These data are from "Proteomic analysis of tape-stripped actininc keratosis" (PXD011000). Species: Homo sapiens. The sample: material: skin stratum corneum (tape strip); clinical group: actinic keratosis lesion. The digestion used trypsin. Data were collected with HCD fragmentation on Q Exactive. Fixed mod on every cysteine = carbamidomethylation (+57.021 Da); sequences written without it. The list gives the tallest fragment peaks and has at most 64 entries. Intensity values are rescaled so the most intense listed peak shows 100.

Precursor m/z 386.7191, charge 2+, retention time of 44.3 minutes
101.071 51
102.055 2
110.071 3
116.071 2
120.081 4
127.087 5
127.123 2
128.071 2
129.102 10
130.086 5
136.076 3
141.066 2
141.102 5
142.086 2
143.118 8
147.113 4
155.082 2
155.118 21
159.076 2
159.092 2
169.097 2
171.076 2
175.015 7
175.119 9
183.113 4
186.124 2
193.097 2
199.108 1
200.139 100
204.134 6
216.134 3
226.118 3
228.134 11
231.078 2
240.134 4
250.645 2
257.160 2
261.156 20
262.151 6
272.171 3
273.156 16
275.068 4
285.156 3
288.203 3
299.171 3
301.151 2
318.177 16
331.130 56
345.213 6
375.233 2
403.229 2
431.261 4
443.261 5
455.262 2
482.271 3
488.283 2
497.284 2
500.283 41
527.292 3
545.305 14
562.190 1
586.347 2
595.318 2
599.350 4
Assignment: unassigned